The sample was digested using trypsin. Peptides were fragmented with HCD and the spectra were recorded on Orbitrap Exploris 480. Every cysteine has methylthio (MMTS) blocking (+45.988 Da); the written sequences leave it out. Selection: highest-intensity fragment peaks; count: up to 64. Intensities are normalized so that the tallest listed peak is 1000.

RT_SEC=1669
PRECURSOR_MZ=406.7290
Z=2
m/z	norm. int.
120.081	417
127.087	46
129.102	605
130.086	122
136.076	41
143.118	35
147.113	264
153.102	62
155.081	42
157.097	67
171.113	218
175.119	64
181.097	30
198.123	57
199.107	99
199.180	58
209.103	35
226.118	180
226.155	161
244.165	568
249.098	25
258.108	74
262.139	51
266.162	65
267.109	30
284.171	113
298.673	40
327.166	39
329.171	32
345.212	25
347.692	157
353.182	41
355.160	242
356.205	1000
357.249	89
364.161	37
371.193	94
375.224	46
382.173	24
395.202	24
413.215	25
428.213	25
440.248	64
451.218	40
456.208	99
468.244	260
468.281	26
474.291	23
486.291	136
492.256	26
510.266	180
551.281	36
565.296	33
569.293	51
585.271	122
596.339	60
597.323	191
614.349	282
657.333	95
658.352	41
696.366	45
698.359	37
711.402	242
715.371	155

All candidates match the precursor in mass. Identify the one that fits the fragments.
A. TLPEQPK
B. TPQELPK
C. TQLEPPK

B = TPQELPK.

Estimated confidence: almost certain, 99%
Assigned peaks: y1-H2O (129.102); y1-NH3 (130.086); y1 (147.113); a2 (171.113); b2-H2O (181.097); int. PQ-CO (198.123); b2 (199.107); int. PQ (226.118); y2-H2O (226.155); y2 (244.165); int. QE (258.108); y5-H2O^2 (298.673); b3 (327.166); y6-NH3^2 (347.692); int. QEL-H2O (353.182); int. PQE (355.160); y6^2 (356.205); y3 (357.249); int. QEL (371.193); a4 (428.213); b4 (456.208); int. PQEL (468.244); y4-H2O (468.281); y4 (486.291); b5-H2O (551.281); int. PQELP (565.296); b5 (569.293); y5-H2O (596.339); y5-NH3 (597.323); y5 (614.349); y6 (711.402)